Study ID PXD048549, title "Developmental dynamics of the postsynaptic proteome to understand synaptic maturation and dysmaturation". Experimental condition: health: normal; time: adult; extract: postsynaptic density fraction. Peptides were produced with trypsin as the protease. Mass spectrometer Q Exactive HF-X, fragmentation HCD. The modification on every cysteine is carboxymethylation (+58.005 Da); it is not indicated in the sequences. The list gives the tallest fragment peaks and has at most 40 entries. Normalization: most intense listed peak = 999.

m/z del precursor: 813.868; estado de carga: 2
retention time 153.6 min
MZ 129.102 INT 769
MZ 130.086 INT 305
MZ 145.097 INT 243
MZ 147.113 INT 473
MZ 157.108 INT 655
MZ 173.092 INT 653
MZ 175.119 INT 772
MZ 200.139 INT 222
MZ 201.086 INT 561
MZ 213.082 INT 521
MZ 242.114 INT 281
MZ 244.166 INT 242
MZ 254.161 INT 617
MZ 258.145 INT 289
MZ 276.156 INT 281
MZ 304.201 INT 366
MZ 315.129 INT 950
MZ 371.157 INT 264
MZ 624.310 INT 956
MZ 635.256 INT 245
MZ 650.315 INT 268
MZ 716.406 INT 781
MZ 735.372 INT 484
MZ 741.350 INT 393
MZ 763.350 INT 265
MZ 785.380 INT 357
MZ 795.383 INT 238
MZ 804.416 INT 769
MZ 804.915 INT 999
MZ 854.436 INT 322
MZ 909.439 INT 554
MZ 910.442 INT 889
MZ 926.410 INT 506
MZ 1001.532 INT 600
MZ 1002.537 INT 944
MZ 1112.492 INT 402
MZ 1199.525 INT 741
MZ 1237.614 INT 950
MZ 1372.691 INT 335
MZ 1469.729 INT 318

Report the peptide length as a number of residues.
Length: 13 residues.

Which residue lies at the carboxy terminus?
K (lysine).

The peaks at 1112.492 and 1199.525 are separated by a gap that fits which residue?
The gap equals 87.033 and corresponds to serine (S), which has a residue mass of 87.032.

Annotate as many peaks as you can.
y1 = 147.113, y2 = 276.156, y5 = 635.256, y6 = 763.350, y7 = 926.410, y8 = 1112.492, y9 = 1199.525, b2 = 201.086, b3 = 315.129, y1-H2O = 129.102, y1-NH3 = 130.086, y2-H2O = 258.145, a2 = 173.092

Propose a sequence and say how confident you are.
AENLSWYKDDEEK - high